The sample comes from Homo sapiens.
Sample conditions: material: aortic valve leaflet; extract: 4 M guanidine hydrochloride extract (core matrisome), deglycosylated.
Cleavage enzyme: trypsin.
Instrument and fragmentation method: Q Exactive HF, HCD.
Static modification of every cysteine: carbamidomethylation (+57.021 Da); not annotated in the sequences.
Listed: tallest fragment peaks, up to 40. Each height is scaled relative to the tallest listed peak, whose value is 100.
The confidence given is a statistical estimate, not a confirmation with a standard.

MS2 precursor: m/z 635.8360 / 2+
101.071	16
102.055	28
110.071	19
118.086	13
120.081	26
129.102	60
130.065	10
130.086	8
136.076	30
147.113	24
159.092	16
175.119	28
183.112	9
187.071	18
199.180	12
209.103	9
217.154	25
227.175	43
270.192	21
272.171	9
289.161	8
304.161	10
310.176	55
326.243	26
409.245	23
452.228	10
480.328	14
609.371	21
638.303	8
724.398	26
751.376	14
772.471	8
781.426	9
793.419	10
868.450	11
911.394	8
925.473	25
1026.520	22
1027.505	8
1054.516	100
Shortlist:
1. RIPIEDGSGEVV [very high, 99%]
Formula: C54H91N15O20; Precursor mass error: +0.8 ppm; Intensity explained: 38%; Bonds covered: 9 of 11; Neutral mass: 1269.657 Da
Explained peaks: y(1) = 118.086, y(2) = 217.154, b(2) = 270.192, b(4) = 480.328, b(5) = 609.371, b(6) = 724.398, b(7) = 781.426, b(8) = 868.450, b(9) = 925.473, b(10) = 1054.516, a(10) = 1026.520, immonium E = 102.055